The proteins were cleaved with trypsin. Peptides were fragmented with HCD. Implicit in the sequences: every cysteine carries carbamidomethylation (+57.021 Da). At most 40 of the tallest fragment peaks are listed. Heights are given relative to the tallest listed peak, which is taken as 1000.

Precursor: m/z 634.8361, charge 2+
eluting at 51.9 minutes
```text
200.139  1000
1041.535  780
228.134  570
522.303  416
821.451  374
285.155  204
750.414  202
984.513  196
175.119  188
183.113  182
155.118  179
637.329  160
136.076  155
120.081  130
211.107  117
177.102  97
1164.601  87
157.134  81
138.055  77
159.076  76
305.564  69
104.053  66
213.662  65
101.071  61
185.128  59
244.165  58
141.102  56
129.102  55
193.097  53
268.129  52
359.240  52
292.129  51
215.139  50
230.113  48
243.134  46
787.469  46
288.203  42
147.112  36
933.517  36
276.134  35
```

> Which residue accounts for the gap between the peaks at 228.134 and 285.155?
With a residue mass of 57.021, glycine (G) matches the gap of 57.021.

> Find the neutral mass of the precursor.
(m/z − 1.00728) × 2 = 1267.658 Da.

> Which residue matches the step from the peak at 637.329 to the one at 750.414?
The spacing comes out at 113.085. That corresponds to leucine or isoleucine (L/I), residue mass 113.084.

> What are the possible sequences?
NLGYALDYALR
Confidence: almost certain
Next best: -

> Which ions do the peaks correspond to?
200.139 -> a2 | 1041.535 -> y9 | 228.134 -> b2 | 522.303 -> y4 | 821.451 -> y7 | 285.155 -> b3 | 750.414 -> y6 | 984.513 -> y8 | 175.119 -> y1 | 637.329 -> y5 | 136.076 -> imm(Y) | 211.107 -> b2-NH3 | 157.134 -> int AL-CO | 185.128 -> int AL | 268.129 -> b3-NH3 | 359.240 -> y3 | 292.129 -> int GYA | 288.203 -> y2